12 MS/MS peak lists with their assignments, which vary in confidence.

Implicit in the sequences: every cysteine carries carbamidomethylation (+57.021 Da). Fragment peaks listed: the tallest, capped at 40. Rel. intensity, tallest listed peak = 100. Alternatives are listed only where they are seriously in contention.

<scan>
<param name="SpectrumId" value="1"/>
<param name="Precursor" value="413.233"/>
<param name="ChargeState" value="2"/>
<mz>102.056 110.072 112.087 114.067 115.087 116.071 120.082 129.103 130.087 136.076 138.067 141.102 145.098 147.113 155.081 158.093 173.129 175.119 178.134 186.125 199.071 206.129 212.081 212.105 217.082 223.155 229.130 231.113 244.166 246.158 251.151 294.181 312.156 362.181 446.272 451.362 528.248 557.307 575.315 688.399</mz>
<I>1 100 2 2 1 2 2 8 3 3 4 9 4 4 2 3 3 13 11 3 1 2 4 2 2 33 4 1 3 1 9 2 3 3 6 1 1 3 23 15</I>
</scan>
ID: HIESIAR
Probability correct: 99%
PTMs: none
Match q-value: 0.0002
Marked peaks:
y(1) 175.119
y(2) 246.158
y(4) 446.272
y(5) 575.315
y(6) 688.399
b(2) 251.151
y(1)-17 158.093
y(2)-17 229.130
y(5)-18 557.307
b(3)-18 362.181
a(2) 223.155
int. ES-18 199.071
int. ES 217.082
immonium E 102.056
immonium H 110.072
immonium R-17 112.087

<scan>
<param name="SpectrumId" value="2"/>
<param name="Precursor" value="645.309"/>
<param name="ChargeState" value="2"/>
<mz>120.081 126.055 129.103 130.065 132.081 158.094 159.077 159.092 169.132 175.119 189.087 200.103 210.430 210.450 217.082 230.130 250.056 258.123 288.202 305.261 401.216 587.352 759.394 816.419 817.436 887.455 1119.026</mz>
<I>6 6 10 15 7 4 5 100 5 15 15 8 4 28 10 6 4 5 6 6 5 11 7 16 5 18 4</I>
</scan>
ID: SEWAGGDAVELR
Probability correct: 99%
PTMs: none
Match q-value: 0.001
Marked peaks:
y(1) 175.119
y(2) 288.202
y(5) 587.352
y(7) 759.394
y(8) 816.419
y(9) 887.455
b(2) 217.082
y(1)-17 158.094
a(2) 189.087
int. WA-28 230.130
int. WA 258.123
immonium W 159.092

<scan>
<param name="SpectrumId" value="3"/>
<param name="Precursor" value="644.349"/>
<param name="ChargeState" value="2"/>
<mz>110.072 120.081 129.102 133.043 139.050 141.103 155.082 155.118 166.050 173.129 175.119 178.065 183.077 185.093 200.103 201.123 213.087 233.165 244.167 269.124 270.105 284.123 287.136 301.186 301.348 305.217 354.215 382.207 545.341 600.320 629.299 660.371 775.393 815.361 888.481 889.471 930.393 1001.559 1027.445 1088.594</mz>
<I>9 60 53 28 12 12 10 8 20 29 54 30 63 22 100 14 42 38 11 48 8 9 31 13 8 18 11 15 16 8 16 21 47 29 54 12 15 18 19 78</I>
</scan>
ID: AQSIIDDELKR
Probability correct: 99%
PTMs: none
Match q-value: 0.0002
Marked peaks:
y(1) 175.119
y(4) 545.341
y(5) 660.371
y(6) 775.393
y(7) 888.481
y(8) 1001.559
y(9) 1088.594
b(2) 200.103
b(3) 287.136
y(10)-17(2+) 600.320
b(2)-17 183.077
b(3)-18 269.124
b(3)-17 270.105
b(4)-18 382.207
int. SI-28 173.129
int. SI 201.123

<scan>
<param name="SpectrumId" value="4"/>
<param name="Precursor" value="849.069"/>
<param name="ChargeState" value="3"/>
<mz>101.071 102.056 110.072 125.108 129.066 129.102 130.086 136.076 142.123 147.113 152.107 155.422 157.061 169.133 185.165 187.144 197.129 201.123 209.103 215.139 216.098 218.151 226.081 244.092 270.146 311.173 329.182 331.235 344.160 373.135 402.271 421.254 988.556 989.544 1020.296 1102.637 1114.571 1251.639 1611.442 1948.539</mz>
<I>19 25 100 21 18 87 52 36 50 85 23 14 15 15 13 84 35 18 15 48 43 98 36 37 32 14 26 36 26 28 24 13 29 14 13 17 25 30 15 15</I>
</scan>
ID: LTNEECSPYTVHYAYDTVALAK
Probability correct: 90%
PTMs: only the fixed ones
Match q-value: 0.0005
Marked peaks:
y(1) 147.113
y(2) 218.151
y(3) 331.235
y(4) 402.271
y(10) 1114.571
y(11) 1251.639
b(2) 215.139
b(3) 329.182
y(1)-18 129.102
y(1)-17 130.086
y(2)-17 201.123
b(2)-18 197.129
b(3)-18 311.173
a(2) 187.144
int. TN 216.098
int. NE-18 226.081
int. NE 244.092
int. NEE 373.135
immonium E 102.056
immonium H 110.072
immonium Y 136.076

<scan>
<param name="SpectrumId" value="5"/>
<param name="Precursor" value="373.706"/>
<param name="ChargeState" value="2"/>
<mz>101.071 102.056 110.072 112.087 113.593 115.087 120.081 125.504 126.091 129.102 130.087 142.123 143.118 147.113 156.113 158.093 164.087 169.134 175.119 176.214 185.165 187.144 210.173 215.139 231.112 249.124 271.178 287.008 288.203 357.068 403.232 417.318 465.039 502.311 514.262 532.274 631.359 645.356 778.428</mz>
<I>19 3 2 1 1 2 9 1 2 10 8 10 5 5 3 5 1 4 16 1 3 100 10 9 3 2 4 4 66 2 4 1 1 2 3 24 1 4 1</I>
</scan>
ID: TLGQAEK
Probability correct: 80%
Lower-ranked matches: other (prob. 20%)
Marked peaks:
y(1) 147.113
y(5) 532.274
y(6) 645.356
b(2) 215.139
y(1)-18 129.102
y(1)-17 130.087
y(5)-18 514.262
a(2) 187.144
immonium Q 101.071
immonium E 102.056

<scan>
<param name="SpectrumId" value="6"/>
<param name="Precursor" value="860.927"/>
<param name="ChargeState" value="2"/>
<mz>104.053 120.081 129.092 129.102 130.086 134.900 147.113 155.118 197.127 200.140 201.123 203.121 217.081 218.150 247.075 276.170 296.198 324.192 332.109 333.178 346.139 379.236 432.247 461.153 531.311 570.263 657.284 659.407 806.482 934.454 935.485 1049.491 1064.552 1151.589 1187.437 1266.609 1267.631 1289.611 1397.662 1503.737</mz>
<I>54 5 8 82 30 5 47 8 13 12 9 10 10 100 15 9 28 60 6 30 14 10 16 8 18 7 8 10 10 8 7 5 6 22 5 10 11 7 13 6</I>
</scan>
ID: (-17.03)-QLVMDSEEFKVVDAK
Probability correct: 99%
PTMs: cyclisation to pyroglutamate on the N-terminus
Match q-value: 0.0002
Marked peaks:
y(1) 147.113
y(2) 218.150
y(3) 333.178
y(4) 432.247
y(5) 531.311
y(6) 659.407
y(7) 806.482
y(9) 1064.552
y(10) 1151.589
y(11) 1266.609
y(12) 1397.662
b(3) 324.192
b(5) 570.263
b(6) 657.284
b(11) 1289.611
y(1)-18 129.102
y(1)-17 130.086
y(2)-18 200.140
y(2)-17 201.123
a(2) 197.127
a(3) 296.198
int. SE 217.081
int. MD 247.075
int. FK 276.170
int. DSE 332.109
int. DSEE 461.153
immonium M 104.053
immonium F 120.081

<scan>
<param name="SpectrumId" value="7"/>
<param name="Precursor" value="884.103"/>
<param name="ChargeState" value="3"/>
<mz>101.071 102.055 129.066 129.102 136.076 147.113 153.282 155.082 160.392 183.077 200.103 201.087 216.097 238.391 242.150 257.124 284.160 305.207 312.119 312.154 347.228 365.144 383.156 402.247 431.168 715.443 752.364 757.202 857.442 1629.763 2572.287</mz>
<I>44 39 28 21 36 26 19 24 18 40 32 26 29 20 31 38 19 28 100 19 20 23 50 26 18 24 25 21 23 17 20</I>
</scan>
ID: (-17.03)-QAEAQQLSQLAGQTDLQAFYESLK
Probability correct: 90%
PTMs: cyclisation to pyroglutamate on the N-terminus
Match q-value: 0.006
Marked peaks:
y(1) 147.113
y(3) 347.228
y(7) 857.442
b(2) 183.077
b(3) 312.119
b(4) 383.156
b(7) 752.364
y(1)-18 129.102
b(4)-18 365.144
a(2) 155.082
int. AG 129.066
int. AQ 200.103
int. AE 201.087
int. SQ 216.097
int. QL 242.150
int. QQ 257.124
immonium Q 101.071
immonium E 102.055
immonium Y 136.076

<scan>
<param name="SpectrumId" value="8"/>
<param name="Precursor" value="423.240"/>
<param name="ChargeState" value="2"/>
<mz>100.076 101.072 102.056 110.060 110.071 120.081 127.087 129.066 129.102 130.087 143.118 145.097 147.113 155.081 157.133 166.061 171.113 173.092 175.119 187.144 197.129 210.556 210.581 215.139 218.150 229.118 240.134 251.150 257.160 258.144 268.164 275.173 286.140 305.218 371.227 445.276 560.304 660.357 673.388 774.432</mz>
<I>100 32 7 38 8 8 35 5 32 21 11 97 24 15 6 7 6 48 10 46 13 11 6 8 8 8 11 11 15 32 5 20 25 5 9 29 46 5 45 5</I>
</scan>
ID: ATLDGLQK
Probability correct: 99%
PTMs: none
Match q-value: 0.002
Marked peaks:
y(1) 147.113
y(2) 275.173
y(4) 445.276
y(5) 560.304
y(6) 673.388
y(7) 774.432
b(2) 173.092
y(1)-18 129.102
y(1)-17 130.087
y(2)-18 257.160
y(2)-17 258.144
y(3)-17 371.227
b(2)-18 155.081
b(3)-18 268.164
a(2) 145.097
int. GL-28 143.118
int. GL 171.113
int. TL-28 187.144
int. TL-18 197.129
int. TL 215.139
int. LD 229.118
int. LDG 286.140
immonium Q 101.072

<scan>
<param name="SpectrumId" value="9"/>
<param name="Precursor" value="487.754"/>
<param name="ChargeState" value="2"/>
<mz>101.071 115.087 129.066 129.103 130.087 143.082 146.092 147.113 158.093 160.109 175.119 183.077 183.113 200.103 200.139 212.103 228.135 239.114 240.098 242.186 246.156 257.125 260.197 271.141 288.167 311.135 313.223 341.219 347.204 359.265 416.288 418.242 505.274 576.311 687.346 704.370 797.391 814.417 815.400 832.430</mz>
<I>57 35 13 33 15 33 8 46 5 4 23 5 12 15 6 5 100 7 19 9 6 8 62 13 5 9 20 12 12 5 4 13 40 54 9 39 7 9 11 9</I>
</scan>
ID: AAQQASATAR
Probability correct: 99%
PTMs: none
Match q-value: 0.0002
Marked peaks:
y(1) 175.119
y(2) 246.156
y(3) 347.204
y(4) 418.242
y(5) 505.274
y(6) 576.311
y(7) 704.370
y(8) 832.430
b(2) 143.082
b(3) 271.141
y(1)-17 158.093
y(7)-17 687.346
y(8)-18 814.417
y(8)-17 815.400
a(2) 115.087
immonium Q 101.071

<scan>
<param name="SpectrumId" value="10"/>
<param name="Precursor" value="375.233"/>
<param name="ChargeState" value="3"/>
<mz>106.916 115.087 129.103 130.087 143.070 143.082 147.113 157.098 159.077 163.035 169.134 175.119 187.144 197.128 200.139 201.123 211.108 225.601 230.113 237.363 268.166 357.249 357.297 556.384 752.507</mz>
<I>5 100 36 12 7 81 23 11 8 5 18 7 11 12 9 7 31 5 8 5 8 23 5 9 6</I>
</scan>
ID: AAAASPVAKPLK
Probability correct: 90%
PTMs: none
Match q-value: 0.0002
Marked peaks:
y(1) 147.113
y(3) 357.249
y(5) 556.384
y(7) 752.507
b(2) 143.082
y(1)-18 129.103
y(1)-17 130.087
a(2) 115.087
int. AS 159.077
int. PV-28 169.134
int. PV 197.128
int. AK 200.139
int. AAS 230.113
int. PVA 268.166

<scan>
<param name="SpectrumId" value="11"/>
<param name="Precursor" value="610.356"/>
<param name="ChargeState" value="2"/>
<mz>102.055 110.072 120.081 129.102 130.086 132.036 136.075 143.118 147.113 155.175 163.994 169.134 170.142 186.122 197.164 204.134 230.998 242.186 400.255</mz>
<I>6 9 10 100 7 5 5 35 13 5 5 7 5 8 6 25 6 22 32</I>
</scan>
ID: KISFTGSVPVGK
Probability correct: 90%
PTMs: none
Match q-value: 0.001
Marked peaks:
y(1) 147.113
y(2) 204.134
y(4) 400.255
b(2) 242.186
y(1)-18 129.102
y(1)-17 130.086
y(2)-18 186.122
immonium F 120.081

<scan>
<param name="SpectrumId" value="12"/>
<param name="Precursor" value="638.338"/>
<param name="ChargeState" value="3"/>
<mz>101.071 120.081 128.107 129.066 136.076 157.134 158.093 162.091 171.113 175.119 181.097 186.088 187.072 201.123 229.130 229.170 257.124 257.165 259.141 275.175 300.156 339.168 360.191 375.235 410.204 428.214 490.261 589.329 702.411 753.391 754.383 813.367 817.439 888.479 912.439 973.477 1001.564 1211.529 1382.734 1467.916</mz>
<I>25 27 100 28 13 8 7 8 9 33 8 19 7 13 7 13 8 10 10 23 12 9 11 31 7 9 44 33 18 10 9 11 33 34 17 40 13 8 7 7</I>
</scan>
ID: GAGAEPTASAVIADLVDVTR
Probability correct: 99%
PTMs: none
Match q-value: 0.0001
Marked peaks:
y(1) 175.119
y(3) 375.235
y(4) 490.261
y(5) 589.329
y(6) 702.411
y(7) 817.439
y(8) 888.479
y(9) 1001.564
b(2) 129.066
b(3) 186.088
b(4) 257.124
b(10) 813.367
b(11) 912.439
y(2)-17 259.141
a(2) 101.071
a(3) 158.093
a(4) 229.130
int. AV 171.113
int. AD 187.072
int. VT 201.123
int. IAD 300.156
int. PTASA 428.214

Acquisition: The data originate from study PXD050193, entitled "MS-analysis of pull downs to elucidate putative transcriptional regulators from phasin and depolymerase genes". The sample was sourced from Cupriavidus necator H16. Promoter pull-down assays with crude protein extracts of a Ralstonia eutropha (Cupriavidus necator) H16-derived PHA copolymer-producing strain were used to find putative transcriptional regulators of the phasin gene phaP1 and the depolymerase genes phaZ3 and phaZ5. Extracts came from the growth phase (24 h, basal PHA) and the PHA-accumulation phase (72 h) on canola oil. Digestion enzyme: trypsin. Measurements were performed with Q Exactive HF as the instrument. Processing: isotope clusters collapsed and converted to charge 1; other peaks left as measured.